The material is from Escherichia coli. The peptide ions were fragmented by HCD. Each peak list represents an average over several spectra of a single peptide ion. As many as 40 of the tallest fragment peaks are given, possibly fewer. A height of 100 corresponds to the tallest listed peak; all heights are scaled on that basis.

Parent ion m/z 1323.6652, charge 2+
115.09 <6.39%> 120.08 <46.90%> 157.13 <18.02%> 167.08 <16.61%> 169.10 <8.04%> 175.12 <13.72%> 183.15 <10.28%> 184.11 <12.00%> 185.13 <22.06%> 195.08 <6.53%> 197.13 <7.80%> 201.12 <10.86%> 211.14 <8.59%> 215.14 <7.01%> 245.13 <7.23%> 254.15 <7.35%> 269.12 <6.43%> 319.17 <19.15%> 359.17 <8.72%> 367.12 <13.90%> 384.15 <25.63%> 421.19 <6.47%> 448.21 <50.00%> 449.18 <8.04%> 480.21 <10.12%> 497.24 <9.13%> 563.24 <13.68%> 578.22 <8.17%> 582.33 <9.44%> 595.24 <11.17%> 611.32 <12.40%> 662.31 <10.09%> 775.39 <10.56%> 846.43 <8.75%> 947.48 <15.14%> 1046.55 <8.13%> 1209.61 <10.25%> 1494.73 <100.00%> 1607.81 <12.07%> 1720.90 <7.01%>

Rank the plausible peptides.
  AIFPNPNGDLLPGMYVTALVDEGSR	99%

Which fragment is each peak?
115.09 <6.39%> [unassigned] 120.08 <46.90%> [immonium F] 157.13 <18.02%> [a2] 167.08 <16.61%> [unassigned] 169.10 <8.04%> [unassigned] 175.12 <13.72%> [y1] 183.15 <10.28%> [LP-CO internal] 184.11 <12.00%> [unassigned] 185.13 <22.06%> [b2] 195.08 <6.53%> [unassigned] 197.13 <7.80%> [unassigned] 201.12 <10.86%> [VT internal] 211.14 <8.59%> [LP internal] 215.14 <7.01%> [unassigned] 245.13 <7.23%> [FP internal] 254.15 <7.35%> [unassigned] 269.12 <6.43%> [PNG internal] 319.17 <19.15%> [y3] 359.17 <8.72%> [FPN internal] 367.12 <13.90%> [unassigned] 384.15 <25.63%> [PNGD internal] 421.19 <6.47%> [unassigned] 448.21 <50.00%> [y4] 449.18 <8.04%> [PGMY internal] 480.21 <10.12%> [unassigned] 497.24 <9.13%> [PNGDL internal] 563.24 <13.68%> [y5] 578.22 <8.17%> [unassigned] 582.33 <9.44%> [unassigned] 595.24 <11.17%> [PNPNGD internal] 611.32 <12.40%> [unassigned] 662.31 <10.09%> [y6] 775.39 <10.56%> [y7] 846.43 <8.75%> [y8] 947.48 <15.14%> [y9] 1046.55 <8.13%> [y10] 1209.61 <10.25%> [y11] 1494.73 <100.00%> [y14] 1607.81 <12.07%> [y15] 1720.90 <7.01%> [y16]